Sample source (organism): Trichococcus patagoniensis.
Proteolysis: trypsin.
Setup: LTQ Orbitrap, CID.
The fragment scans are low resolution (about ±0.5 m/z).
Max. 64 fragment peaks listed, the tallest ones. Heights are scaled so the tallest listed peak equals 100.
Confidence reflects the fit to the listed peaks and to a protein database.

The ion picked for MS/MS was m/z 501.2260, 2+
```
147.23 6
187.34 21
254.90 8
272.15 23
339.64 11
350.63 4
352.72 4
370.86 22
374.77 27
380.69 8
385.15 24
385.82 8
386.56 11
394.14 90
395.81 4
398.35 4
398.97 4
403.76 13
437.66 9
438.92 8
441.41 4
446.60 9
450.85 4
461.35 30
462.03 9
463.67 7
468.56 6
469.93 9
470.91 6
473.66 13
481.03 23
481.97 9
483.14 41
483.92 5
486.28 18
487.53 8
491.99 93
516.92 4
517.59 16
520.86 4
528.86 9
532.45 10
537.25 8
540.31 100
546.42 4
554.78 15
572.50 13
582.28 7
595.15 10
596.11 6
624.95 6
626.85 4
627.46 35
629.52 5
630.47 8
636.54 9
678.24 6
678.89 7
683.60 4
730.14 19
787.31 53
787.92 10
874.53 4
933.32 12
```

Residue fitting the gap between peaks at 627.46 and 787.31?
The match is cysteine (C) with carbamidomethylation: gap 159.85, residue mass 160.03.

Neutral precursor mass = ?
1000.437 Da; that is (m/z − 1.00728) times 2.

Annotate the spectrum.
272.15: y2 +PR
540.31: y5 +PGN
627.46: y6 +S
787.31: y7 +C[+57.0215]
394.14: y7^2
462.03: b4
730.14: b7 +PGN
491.99: precursor-H2O^2

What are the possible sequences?
DVC[+57.0215]SPGNPR (0.98)